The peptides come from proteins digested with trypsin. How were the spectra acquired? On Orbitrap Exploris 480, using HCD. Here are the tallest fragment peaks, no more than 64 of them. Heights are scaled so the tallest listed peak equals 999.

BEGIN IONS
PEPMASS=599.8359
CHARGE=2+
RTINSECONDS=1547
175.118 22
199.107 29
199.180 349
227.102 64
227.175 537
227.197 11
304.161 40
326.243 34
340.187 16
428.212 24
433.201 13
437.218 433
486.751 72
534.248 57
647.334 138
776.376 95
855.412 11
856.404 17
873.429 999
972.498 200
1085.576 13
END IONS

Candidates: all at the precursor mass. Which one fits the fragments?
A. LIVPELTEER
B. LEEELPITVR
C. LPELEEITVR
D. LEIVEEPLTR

Option A. b and y ions that find a matching peak: 13 for A, 2 for B, 3 for C and 2 for D.

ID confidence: 99%
Annotated peaks: 175.118 = y1; 304.161 = y2; 433.201 = y3; 534.248 = y4; 647.334 = y5; 776.376 = y6; 873.429 = y7; 437.218 = y7^2; 972.498 = y8; 486.751 = y8^2; 1085.576 = y9; 227.175 = b2; 326.243 = b3; 855.412 = y7-18; 856.404 = y7-17; 428.212 = y7-18^2; 199.180 = a2; 199.107 = internal-PE-28; 227.102 = internal-PE; 340.187 = internal-PEL